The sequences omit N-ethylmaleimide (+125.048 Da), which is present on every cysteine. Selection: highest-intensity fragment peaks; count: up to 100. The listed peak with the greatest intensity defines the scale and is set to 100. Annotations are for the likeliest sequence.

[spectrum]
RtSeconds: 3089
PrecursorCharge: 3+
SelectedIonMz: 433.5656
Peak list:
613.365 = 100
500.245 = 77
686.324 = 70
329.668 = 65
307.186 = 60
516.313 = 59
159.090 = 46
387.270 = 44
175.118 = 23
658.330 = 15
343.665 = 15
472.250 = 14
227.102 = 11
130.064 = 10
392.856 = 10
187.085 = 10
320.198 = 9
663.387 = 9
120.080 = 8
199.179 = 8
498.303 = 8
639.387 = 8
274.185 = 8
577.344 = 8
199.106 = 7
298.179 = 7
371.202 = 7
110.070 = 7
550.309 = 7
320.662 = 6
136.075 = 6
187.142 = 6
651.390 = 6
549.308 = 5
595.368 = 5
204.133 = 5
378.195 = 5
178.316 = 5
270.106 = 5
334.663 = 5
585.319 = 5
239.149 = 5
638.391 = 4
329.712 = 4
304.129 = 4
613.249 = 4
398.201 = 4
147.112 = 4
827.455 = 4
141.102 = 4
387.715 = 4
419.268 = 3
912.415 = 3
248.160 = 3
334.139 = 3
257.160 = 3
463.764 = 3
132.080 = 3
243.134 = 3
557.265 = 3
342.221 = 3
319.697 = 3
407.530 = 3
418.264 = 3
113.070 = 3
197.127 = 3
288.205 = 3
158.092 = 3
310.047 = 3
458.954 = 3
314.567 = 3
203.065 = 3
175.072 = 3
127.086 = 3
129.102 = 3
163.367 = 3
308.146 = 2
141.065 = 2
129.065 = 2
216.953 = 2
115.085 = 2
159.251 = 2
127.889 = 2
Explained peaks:
- y1 +R, 175.118
- y2 +V, 274.185
- y3 +L, 387.270
- y4 +E, 516.313
- y5 +P, 613.365
- y5 2+, 307.186
- b3 +VRD, 371.202
- b4 +E, 500.245
- b5 +W, 686.324
- b5 2+, 343.665
- b7 +PE, 912.415
- y1-NH3, 158.092
- y2-NH3, 257.160
- y4-H2O, 498.303
- y5-H2O 2+, 298.179
- b2-NH3, 239.149
- b2-NH3 2+, 120.080
- b5-H2O 2+, 334.663
- a4, 472.250
- a5, 658.330
- int PE-CO, 199.106
- int PE, 227.102
- int EL, 243.134
- immonium W, 159.090
Suggested sequence: VRDEWPELVR
Match confidence: secure, 99%
Other possibilities: -
Mods: none | Molecular formula: C58H91N17O17 | Calculated monoisotopic mass: 1297.6779 Da | Share of listed intensity explained: 65% | Backbone bonds with an ion: 7 of 9 | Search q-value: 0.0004 | Precursor neutral mass: 1297.675 Da

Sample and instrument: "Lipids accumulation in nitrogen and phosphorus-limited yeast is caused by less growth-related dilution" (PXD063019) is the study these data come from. Organisms in this study: Yarrowia lipolytica and Rhodotorula toruloides. Experimental condition: strain: IFO0880; material: cells; method: label-free data-dependent acquisition, Orbitrap Fusion Lumos. The sample was digested using trypsin. Precursor fragmentation: HCD.